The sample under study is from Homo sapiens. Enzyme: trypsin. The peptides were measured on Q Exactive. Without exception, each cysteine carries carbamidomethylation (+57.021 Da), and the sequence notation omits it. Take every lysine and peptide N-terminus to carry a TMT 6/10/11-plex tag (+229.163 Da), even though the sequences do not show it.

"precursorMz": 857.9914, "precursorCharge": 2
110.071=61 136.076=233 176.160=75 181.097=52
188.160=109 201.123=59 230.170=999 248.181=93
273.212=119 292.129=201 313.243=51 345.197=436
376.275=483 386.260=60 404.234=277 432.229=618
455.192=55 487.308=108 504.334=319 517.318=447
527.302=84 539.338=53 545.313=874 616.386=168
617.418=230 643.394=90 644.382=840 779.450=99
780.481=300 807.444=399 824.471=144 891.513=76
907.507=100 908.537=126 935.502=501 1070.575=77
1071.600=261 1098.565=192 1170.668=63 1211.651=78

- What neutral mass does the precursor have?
  Computed: 1713.968 Da. Method: (m/z − 1.00728) × 2.

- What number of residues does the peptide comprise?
  10 residues long.

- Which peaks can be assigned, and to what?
  376.275 is y1+, 504.334 is y2+, 617.418 is y3+, 780.481 is y4+, 908.537 is y5+, 1071.600 is y6+, 1170.668 is y7+, 345.197 is b1+, 432.229 is b2+, 545.313 is b3+, 644.382 is b4+, 807.444 is b5+, 935.502 is b6+, 1098.565 is b7+, 1211.651 is b8+, 487.308 is y2-NH3+, 891.513 is y5-NH3+, 527.302 is b3-H2O+, 404.234 is a2+, 517.318 is a3+, 616.386 is a4+, 779.450 is a5+, 907.507 is a6+, 1070.575 is a7+, 201.123 is SL internal, 292.129 is YQ internal, 455.192 is YQY internal, 136.076 is imm Y, 230.170 is cleaved tag

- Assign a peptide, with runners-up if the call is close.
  {"DSLVYQYLQK": "99%"}